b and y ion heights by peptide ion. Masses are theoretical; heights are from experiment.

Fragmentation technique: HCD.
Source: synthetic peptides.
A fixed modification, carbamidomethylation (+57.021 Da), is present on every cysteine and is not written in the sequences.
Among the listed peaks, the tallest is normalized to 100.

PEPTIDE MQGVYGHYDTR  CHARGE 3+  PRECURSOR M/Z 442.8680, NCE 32
* 276.167 [100] [y2]
* 748.337 [28] [y6]
* 554.257 [24] [y4]
* 346.162 [19] [y5^2]
* 911.401 [19] [y7]
* 456.204 [18] [y7^2]
* 374.672 [14] [y6^2]
* 691.316 [11] [y5]
* 391.194 [8] [y3]
* 175.119 [7] [y1]
* 534.249 [7] [y9^2]
* 260.106 [6] [b2]
* 317.128 [2] [b3]
* 505.738 [2] [y8^2]
* 598.278 [2] [y10^2]
* 1010.469 [1] [y8]

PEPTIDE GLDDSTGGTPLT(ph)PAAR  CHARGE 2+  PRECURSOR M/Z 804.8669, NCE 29
* 805.397 [100] [y7]
* 414.246 [93] [y4]
* 1020.487 [36] [y10]
* 286.140 [15] [b3]
* 171.113 [14] [b2]
* 963.466 [14] [y9]
* 175.119 [12] [y1]
* 1121.535 [12] [y11]
* 401.167 [10] [b4]
* 906.444 [9] [y8]
* 246.156 [7] [y2]
* 488.199 [7] [b5]
* 595.260 [7] [y5]

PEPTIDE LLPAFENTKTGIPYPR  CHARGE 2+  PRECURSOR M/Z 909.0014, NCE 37
* 532.288 [100] [y4]
* 803.441 [74] [y7]
* 1146.627 [44] [y10]
* 702.393 [41] [y6]
* 1032.584 [40] [y9]
* 931.536 [39] [y8]
* 1275.669 [32] [y11]
* 795.917 [30] [y14^2]
* 227.175 [28] [b2]
* 272.172 [27] [y2]
* 175.119 [26] [y1]
* 1590.828 [25] [y14]
* 1422.738 [23] [y12]
* 1493.775 [17] [y13]
* 711.872 [11] [y12^2]
* 645.372 [9] [y5]
* 747.391 [9] [y13^2]
* 435.235 [5] [y3]
* 638.338 [5] [y11^2]
* 1014.562 [4] [b9]

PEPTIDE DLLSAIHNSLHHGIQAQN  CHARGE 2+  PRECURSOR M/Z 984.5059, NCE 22
* 918.479 [100] [b17^2]
* 818.931 [34] [b15^2]
* 854.450 [27] [b16^2]
* 926.992 [21] [y17^2]
* 767.379 [18] [y7]
* 813.908 [14] [y15^2]
* 460.215 [12] [y4]
* 904.438 [12] [y8]
* 678.332 [11] [y12^2]
* 750.414 [11] [b7]
* 630.321 [9] [y6]
* 870.450 [9] [y16^2]
* 1064.573 [9] [b10]
* 1201.632 [9] [b11]
* 1218.597 [9] [y11]
* 1338.691 [9] [b12]
* 734.874 [7] [y13^2]
* 864.457 [7] [b8]
* 1355.656 [7] [y12]
* 613.356 [5] [b6]
* 754.902 [5] [b14^2]
* 770.392 [5] [y14^2]
* 1104.554 [5] [y10]
* 261.119 [4] [y2]
* 342.202 [4] [b3]
* 500.271 [4] [b5]
* 951.489 [4] [b9]
* 1017.522 [4] [y9]

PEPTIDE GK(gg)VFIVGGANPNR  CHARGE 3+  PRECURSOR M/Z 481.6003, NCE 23
* 685.338 [100] [y7]
* 659.388 [75] [b5]
* 386.215 [40] [y3]
* 628.316 [35] [y6]
* 500.258 [32] [y4]
* 758.456 [21] [b6]
* 546.303 [18] [b4]
* 392.707 [17] [y8^2]
* 784.406 [14] [y8]
* 343.172 [13] [y7^2]
* 571.295 [11] [y5]
* 379.732 [8] [b6^2]
* 872.499 [7] [b8]
* 399.235 [6] [b3]
* 193.611 [5] [y3^2]
* 250.632 [5] [y4^2]
* 286.151 [5] [y5^2]
* 436.753 [5] [b8^2]
* 815.477 [5] [b7]
* 943.536 [4] [b9]
* 300.167 [3] [b2]
* 314.662 [3] [y6^2]
* 449.249 [3] [y9^2]
* 175.119 [2] [y1]
* 330.197 [2] [b5^2]
* 408.242 [2] [b7^2]

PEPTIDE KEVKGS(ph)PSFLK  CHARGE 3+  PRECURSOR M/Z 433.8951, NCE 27
* 147.113 [100] [y1]
* 591.350 [67] [y5]
* 577.286 [60] [b10^2]
* 586.292 [37] [y10^2]
* 521.770 [35] [y9^2]
* 296.179 [33] [y5^2]
* 472.236 [26] [y8^2]
* 260.197 [25] [y2]
* 494.297 [16] [y4]
* 815.370 [16] [y7]
* 357.213 [12] [b3]
* 943.465 [12] [y8]
* 355.168 [9] [b6^2]
* 407.265 [7] [y3]
* 258.145 [5] [b2]

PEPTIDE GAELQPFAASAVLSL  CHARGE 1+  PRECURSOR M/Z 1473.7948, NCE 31
* 371.193 [100] [b4]
* 258.108 [91] [b3]
* 885.446 [71] [b9]
* 814.409 [68] [b8]
* 499.251 [56] [b5]
* 975.551 [38] [y10]
* 129.066 [33] [b2]
* 972.479 [33] [b10]
* 1043.516 [32] [b11]
* 743.372 [30] [b7]
* 1142.584 [27] [b12]
* 596.304 [11] [b6]
* 1255.668 [5] [b13]

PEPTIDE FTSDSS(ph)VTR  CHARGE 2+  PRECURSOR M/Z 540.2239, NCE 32
* 831.324 [100] [y7]
* 175.119 [65] [y1]
* 249.123 [50] [b2]
* 932.372 [33] [y8]
* 744.292 [23] [y6]
* 276.167 [20] [y2]
* 375.235 [18] [y3]
* 629.265 [18] [y5]
* 542.233 [9] [y4]

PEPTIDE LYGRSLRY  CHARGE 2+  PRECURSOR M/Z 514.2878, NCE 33
* 182.081 [100] [y1]
* 423.751 [63] [b7^2]
* 538.298 [35] [y4]
* 376.214 [28] [y6^2]
* 457.746 [20] [y7^2]
* 690.393 [20] [b6]
* 277.155 [17] [b2]
* 451.266 [11] [y3]
* 577.309 [11] [b5]
* 338.182 [9] [y2]
* 490.277 [9] [b4]
* 751.421 [9] [y6]

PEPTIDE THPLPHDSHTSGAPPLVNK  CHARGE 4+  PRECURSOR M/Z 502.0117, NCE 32
* 239.114 [100] [b2]
* 570.361 [58] [y5]
* 334.211 [57] [y6^2]
* 667.414 [49] [y6]
* 669.813 [36] [b13^2]
* 261.156 [23] [y2]
* 778.894 [18] [y15^2]
* 423.199 [15] [b12^3]
* 446.878 [14] [b13^3]
* 360.224 [13] [y3]
* 634.294 [13] [b12^2]
* 147.113 [11] [y1]
* 519.599 [8] [y15^3]
* 285.684 [7] [y5^2]
* 473.308 [7] [y4]
* 795.472 [7] [y8]
* 449.251 [6] [b4]
* 882.504 [5] [y9]
* 479.229 [4] [b14^3]
* 511.744 [4] [b9^2]
* 730.368 [4] [y14^2]
* 885.421 [3] [b8]
* 336.167 [2] [b3]
* 341.498 [2] [b9^3]
* 375.181 [2] [b10^3]
* 404.191 [2] [b11^3]
* 562.268 [2] [b10^2]
* 718.339 [2] [b14^2]
* 823.408 [2] [b16^2]
* 620.311 [1] [b18^3]
* 661.839 [1] [y13^2]
* 798.389 [1] [b7]

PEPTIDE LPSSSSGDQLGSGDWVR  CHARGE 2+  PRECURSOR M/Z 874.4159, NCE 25
* 817.874 [100] [y16^2]
* 776.369 [38] [y7]
* 460.267 [18] [y3]
* 1017.511 [18] [y9]
* 1276.592 [17] [y12]
* 889.453 [16] [y8]
* 1189.560 [16] [y11]
* 1537.688 [16] [y15]
* 731.321 [14] [b8]
* 211.144 [11] [b2]
* 972.463 [11] [b10]
* 1363.624 [11] [y13]
* 175.119 [10] [y1]
* 632.315 [10] [y5]
* 859.379 [10] [b9]
* 719.347 [9] [y6]
* 1450.656 [9] [y14]
* 298.176 [8] [b3]
* 1288.565 [8] [b14]
* 472.240 [7] [b5]
* 769.348 [6] [y15^2]
* 1132.538 [6] [y10]
* 385.208 [5] [b4]
* 559.272 [4] [b6]
* 274.187 [3] [y2]
* 725.831 [3] [y14^2]
* 1573.713 [3] [b16]
* 575.294 [2] [y4]
* 616.294 [2] [b7]
* 1029.485 [2] [b11]
* 1116.517 [2] [b12]
* 682.315 [1] [y13^2]